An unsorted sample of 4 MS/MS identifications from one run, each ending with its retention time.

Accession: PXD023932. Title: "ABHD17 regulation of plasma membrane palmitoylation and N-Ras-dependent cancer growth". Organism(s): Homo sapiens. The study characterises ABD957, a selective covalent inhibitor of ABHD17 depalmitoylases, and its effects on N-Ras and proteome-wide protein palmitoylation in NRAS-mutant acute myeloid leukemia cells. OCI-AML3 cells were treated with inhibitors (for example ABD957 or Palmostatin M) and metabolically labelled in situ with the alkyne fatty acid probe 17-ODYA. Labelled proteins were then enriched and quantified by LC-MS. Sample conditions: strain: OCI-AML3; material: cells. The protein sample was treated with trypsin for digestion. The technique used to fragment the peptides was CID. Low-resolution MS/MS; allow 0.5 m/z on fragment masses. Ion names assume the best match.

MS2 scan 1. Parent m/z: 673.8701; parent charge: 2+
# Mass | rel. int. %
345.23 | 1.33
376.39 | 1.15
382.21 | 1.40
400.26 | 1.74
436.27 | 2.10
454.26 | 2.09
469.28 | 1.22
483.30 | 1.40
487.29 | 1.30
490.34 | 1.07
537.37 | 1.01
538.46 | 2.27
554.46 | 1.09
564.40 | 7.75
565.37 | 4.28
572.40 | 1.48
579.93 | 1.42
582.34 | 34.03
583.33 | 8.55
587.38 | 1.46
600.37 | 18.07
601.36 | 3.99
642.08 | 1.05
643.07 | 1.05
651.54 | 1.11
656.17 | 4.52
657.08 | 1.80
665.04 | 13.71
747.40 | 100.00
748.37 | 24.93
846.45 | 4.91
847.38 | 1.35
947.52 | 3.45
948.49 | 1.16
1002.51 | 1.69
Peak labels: 490.34 y2 +NK[+229.1629] | 747.40 y4 +PC[+57.0215] | 846.45 y5 +V | 947.52 y6 +T | 538.46 y7++ +Q | 600.37 b6 | 582.34 b6-H2O | 665.04 parent-H2O++ | 601.36 b6 M+1 | 748.37 y4 M+1 | 847.38 y5 M+1 | 948.49 y6 M+1
Peptide matches: {"LGTQTVPC[+57.0215]NK[+229.1629]": "99%"}
RT: 62.4 min

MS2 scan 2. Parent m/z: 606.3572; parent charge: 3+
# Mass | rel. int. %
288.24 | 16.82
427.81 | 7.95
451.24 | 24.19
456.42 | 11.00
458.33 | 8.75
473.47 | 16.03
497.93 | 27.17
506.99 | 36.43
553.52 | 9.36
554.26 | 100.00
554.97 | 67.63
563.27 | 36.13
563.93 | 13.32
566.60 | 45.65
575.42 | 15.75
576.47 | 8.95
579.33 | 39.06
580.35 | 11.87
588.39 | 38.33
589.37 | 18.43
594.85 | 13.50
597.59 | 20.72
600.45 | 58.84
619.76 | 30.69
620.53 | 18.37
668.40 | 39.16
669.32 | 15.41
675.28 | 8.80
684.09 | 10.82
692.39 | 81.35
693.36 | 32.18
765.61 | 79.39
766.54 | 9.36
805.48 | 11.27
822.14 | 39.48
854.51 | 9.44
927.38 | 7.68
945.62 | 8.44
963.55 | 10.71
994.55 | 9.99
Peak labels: 288.24 y2 +IR | 451.24 y3 +Y | 579.33 y4 +Q | 692.39 y5 +I | 805.48 y6 +L | 963.55 y8 +GT | 575.42 y9++ +W | 458.33 b2 +[+229.1629]-DI | 668.40 b4 +PI | 854.51 b5 +W | 427.81 b5++ | 456.42 b6++ +G | 506.99 b7++ +T | 563.27 b8++ +L | 619.76 b9++ +I | 684.09 b10++ +Q | 765.61 b11++ +Y | 822.14 b12++ +I | 473.47 y8-H2O++ | 994.55 b7-H2O | 497.93 b7-H2O++ | 554.26 b8-H2O++ | 600.45 parent-H2O+++ | 580.35 y4 M+1 | 669.32 b4 M+1 | 693.36 y5 M+1
Peptide matches: {"[+229.1629]-DIPIWGTLIQYIR": "99%"}
RT: 176.5 min

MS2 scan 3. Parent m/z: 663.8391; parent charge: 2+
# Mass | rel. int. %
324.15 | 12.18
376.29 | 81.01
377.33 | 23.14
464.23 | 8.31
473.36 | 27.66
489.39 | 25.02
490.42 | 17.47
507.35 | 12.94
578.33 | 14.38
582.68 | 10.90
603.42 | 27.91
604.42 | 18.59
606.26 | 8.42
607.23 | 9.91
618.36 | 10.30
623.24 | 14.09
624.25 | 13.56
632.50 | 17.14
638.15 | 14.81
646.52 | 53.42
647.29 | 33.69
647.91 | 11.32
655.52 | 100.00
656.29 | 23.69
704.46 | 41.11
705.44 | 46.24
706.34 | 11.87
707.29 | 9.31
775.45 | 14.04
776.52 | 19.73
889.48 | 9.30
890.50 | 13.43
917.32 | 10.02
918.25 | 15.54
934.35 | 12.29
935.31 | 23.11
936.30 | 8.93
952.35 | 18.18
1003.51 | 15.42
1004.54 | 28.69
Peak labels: 376.29 y1 +K[+229.1629] | 489.39 y2 +L | 603.42 y3 +N | 704.46 y4 +T | 775.45 y5 +A | 889.48 y6 +N | 1003.51 y7 +N | 324.15 b2 +YC[+57.0215] | 623.24 b5 +NNA | 606.26 b5-NH3 | 934.35 b8-NH3 | 377.33 y1 M+1
Peptide matches: {"YC[+57.0215]NNATNLK[+229.1629]": "99%"}
RT: 58.5 min

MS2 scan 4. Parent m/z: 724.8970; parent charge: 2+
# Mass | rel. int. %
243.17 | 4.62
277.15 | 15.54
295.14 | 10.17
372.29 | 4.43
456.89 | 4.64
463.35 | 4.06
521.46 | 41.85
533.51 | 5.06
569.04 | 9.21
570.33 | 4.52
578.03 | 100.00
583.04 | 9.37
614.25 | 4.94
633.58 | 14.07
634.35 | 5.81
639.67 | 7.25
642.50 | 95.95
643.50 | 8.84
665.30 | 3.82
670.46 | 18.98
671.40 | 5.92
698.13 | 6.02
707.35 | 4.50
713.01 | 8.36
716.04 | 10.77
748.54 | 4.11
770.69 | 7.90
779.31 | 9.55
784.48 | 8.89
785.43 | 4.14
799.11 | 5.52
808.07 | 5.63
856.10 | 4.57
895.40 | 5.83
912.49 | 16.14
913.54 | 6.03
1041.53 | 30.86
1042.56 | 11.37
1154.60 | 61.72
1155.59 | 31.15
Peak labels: 295.14 y2 +EF | 665.30 y5 +QEI | 779.31 y6 +N | 670.46 b4 | 784.48 b5 +N | 912.49 b6 +Q | 1041.53 b7 +E | 1154.60 b8 +I | 277.15 y2-H2O | 895.40 b6-NH3 | 642.50 a4 | 716.04 parent-H2O++ | 671.40 b4 M+1 | 785.43 b5 M+1 | 913.54 b6 M+1 | 1042.56 b7 M+1 | 1155.59 b8 M+1
Peptide matches: {"[+229.1629]-VDLLNQEIEF": "99%"}
RT: 151.0 min